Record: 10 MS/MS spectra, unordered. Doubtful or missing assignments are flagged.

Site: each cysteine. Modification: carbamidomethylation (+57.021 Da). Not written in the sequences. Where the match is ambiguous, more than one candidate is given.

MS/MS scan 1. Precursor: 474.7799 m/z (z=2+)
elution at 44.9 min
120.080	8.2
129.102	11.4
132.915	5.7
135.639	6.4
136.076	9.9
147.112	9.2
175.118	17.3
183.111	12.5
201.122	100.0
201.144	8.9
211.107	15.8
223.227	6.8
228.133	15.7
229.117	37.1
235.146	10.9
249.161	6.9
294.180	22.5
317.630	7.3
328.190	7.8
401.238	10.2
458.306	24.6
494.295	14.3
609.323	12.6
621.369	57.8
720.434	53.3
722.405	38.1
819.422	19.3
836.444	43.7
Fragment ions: nothing assigned
Plausible peptides: unknown

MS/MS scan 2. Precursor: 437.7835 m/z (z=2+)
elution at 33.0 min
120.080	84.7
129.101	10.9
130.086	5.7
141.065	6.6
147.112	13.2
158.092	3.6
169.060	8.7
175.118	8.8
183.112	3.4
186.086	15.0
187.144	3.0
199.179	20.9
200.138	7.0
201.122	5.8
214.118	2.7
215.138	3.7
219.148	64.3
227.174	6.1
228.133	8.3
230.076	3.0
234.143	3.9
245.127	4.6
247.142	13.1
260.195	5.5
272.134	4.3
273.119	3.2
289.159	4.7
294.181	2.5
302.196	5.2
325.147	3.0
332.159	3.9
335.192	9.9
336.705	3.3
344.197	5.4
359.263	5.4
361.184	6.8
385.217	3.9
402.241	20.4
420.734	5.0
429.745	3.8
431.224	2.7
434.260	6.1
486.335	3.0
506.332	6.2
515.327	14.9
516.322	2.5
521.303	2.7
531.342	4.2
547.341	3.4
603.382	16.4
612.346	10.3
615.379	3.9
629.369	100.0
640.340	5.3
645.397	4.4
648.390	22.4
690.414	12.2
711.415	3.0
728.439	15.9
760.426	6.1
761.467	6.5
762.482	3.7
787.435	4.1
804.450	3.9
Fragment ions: {"147.11": "y1", "234.14": "y2", "335.19": "y3", "434.26": "y4", "547.34": "y5", "648.39": "y6", "761.47": "y7", "227.17": "b2", "129.10": "y1-H2O", "130.09": "y1-NH3", "199.18": "a2"}
Plausible peptides: {"ILTLVTSK": "high, 90%"}
Modifications: none
Backbone bonds with an ion: 7 of 7
Protein match: DMAP1-binding domain-containing protein (dip-2, A0A061AD00)
Protein positions: 1096-1103
Protein's organism: Caenorhabditis elegans

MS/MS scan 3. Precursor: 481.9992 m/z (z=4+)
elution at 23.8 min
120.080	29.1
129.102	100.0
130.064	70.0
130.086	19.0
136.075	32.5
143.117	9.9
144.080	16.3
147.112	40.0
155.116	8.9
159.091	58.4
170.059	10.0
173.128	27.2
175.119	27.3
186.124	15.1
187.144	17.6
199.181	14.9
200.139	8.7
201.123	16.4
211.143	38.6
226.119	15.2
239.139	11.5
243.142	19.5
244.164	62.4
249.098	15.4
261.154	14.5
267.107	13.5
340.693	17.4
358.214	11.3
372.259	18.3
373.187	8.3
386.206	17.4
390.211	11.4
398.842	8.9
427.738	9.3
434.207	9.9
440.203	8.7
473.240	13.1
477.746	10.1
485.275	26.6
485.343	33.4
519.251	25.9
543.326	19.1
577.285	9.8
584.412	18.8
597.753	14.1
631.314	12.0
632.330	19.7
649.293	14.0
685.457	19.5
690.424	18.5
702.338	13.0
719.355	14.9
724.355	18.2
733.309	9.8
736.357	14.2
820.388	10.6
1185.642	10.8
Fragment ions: {"147.11": "y1", "244.16": "y2", "372.26": "y3", "485.34": "y4", "584.41": "y5", "685.46": "y6", "267.11": "b2", "129.10": "y1-H2O", "130.09": "y1-NH3", "249.10": "b2-H2O", "477.75": "prec-NH3^4+", "159.09": "imm(W)"}
Plausible peptides: {"EHNVDKDSEWTVIKPK": "high, 90%"}
Modifications: none
Backbone bonds with an ion: 7 of 15
Protein match: WW domain-containing protein ZK1098.1 (prp-40, P34600)
Protein positions: 591-606
Protein's organism: Caenorhabditis elegans

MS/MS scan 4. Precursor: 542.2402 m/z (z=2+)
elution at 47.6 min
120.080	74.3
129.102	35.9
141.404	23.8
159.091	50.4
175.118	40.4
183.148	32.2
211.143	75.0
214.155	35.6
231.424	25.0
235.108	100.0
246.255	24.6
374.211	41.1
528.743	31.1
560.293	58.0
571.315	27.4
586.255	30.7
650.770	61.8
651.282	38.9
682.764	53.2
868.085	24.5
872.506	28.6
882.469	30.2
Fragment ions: nothing assigned
Plausible peptides: unidentified

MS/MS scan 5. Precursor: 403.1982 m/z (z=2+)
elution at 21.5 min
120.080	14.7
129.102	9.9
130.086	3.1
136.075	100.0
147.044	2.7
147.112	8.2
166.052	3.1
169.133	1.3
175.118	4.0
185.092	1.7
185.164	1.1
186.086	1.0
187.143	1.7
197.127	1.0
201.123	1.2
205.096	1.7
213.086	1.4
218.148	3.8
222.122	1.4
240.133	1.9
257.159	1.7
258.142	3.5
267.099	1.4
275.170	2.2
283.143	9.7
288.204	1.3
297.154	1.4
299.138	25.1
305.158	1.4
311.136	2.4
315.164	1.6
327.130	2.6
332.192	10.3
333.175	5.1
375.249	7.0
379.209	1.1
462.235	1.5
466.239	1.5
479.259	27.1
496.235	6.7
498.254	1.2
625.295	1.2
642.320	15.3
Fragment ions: nothing assigned
Plausible peptides: no peptide assigned

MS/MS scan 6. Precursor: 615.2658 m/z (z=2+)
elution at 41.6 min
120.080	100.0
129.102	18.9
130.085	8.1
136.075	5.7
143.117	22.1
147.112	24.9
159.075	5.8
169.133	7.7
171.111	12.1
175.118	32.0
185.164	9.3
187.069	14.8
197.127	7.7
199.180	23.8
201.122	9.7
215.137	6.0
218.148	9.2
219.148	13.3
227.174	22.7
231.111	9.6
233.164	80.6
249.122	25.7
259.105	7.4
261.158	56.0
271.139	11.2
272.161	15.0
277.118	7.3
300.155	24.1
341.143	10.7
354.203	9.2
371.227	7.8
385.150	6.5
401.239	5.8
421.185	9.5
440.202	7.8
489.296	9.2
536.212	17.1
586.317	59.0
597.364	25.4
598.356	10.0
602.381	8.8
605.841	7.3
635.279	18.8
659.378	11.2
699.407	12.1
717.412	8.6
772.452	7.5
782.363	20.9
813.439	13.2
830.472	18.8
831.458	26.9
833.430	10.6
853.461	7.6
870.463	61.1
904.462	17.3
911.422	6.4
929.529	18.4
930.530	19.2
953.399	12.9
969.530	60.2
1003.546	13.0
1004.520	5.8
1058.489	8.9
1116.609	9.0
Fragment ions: {"175.12": "y1", "421.19": "y3", "536.21": "y4", "635.28": "y5", "277.12": "b2", "259.11": "b2-H2O", "249.12": "a2", "120.08": "imm(F)"}
Plausible peptides: {"EFGNFVDMDR": "high, 90%"}
Modifications: none
Backbone bonds with an ion: 5 of 9
Protein match: DUF4210 domain-containing protein (B0001.3, Q17412)
Protein positions: 112-121
Protein's organism: Caenorhabditis elegans

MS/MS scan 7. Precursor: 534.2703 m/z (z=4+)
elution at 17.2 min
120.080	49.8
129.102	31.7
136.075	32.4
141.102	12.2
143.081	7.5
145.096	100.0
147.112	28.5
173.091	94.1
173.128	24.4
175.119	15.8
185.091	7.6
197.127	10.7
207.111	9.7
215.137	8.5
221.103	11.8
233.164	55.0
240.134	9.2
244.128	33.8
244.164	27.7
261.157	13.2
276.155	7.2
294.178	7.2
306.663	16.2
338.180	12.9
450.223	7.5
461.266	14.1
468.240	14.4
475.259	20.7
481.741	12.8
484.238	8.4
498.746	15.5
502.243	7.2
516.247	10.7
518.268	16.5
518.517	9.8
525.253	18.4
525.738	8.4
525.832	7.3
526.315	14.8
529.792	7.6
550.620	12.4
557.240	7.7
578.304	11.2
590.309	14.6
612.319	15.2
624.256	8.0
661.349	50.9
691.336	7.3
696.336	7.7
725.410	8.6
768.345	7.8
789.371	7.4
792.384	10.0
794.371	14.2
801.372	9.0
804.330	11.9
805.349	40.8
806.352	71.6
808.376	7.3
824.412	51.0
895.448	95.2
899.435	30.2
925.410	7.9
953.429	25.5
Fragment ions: {"175.12": "y1", "475.26": "y4", "612.32": "y5", "306.66": "y5^2+", "725.41": "y6", "461.27": "y8^2+", "529.79": "y9^2+", "518.27": "y13^3+", "550.62": "y14^3+", "484.24": "y16^4+", "338.18": "b3", "578.30": "y10-H2O^2+", "696.34": "b12-H2O^2+", "173.13": "a2"}
Plausible peptides: {"SLHM(ox)PLEHDHPVIHATQR": "very high, 98%"}
Modifications: oxidation on M4
Backbone bonds with an ion: 10 of 17
Protein match: F-box C protein (fbxc-51, Q9N4X2)
Protein positions: 345-362
Protein's organism: Caenorhabditis elegans

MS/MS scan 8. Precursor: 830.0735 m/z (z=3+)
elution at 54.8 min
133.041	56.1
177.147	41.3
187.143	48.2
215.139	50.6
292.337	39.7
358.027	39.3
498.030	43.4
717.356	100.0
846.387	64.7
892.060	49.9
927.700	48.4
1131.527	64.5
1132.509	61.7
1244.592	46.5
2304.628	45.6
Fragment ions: {"717.36": "y6", "846.39": "y7", "1131.53": "y10", "215.14": "b2", "1244.59": "b11", "187.14": "a2", "133.04": "imm(C(cam))"}
Plausible peptides: {"TLALTNNNICELGDIEPLAECK": "low, 60%"}

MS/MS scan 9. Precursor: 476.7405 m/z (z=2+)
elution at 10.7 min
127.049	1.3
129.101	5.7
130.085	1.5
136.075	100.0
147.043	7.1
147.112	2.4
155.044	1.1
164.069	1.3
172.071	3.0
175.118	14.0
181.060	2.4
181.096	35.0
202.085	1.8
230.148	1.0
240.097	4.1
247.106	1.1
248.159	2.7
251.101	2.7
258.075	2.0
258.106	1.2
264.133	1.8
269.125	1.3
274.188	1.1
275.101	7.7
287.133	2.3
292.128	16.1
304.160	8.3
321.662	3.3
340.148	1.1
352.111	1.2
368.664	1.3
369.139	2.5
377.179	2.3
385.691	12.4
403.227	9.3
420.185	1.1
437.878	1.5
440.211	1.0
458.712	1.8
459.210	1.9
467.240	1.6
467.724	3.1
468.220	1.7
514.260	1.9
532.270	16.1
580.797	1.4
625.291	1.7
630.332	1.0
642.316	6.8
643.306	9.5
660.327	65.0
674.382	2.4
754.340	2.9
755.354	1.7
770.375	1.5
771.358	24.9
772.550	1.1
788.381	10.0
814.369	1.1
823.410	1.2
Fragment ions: nothing assigned
Plausible peptides: no confident match

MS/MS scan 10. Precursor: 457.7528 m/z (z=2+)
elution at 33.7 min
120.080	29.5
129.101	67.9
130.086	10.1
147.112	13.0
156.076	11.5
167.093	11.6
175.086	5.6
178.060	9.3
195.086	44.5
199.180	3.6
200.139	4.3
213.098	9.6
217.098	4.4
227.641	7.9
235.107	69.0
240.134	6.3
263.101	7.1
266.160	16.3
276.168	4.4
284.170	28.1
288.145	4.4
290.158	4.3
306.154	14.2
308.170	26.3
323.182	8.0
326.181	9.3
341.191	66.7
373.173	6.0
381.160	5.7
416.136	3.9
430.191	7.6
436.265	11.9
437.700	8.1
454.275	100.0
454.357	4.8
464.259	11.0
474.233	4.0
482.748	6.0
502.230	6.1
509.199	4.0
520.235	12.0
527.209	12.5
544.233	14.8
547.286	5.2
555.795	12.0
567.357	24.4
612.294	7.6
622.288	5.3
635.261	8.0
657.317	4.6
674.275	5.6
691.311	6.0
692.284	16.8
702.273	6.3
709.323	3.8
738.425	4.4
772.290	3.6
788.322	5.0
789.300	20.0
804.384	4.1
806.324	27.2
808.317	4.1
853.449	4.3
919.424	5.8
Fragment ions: nothing assigned
Plausible peptides: unknown

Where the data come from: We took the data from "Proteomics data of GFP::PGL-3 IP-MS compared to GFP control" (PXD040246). The sample originates from Caenorhabditis elegans. Sample details: material: embryos; treatment: heat stress (26 °C); extract: GFP-Trap immunoprecipitation. Protease: trypsin. Run on Orbitrap Exploris 480, fragmented with HCD.